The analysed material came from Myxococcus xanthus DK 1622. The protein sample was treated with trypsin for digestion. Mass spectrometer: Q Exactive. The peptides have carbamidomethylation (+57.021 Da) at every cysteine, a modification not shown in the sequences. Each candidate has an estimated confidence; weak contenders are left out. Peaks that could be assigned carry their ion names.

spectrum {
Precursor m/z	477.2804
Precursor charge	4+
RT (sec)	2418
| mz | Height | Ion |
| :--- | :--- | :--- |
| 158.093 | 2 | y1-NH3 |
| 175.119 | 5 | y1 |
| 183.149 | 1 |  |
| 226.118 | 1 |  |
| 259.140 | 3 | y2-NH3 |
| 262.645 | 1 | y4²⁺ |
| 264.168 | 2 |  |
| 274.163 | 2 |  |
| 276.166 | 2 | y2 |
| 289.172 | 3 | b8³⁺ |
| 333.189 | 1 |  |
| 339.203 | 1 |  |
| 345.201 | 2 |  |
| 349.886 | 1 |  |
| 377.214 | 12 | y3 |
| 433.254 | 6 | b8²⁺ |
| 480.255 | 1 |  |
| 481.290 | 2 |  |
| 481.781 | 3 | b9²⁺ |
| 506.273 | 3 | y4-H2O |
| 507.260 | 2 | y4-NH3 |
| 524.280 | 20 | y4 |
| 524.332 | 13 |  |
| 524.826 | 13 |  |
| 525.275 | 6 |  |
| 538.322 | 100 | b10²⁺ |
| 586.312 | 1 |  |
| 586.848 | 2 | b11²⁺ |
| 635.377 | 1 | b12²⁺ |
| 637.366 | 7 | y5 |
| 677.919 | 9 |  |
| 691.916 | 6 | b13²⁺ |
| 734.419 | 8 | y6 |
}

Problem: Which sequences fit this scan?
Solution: LRDGIGPRPLPPLFTTR (confidence 99%)

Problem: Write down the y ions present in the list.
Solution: y1, y2, y3, y4, y5 and y6.

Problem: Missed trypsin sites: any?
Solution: 1 found, after R2.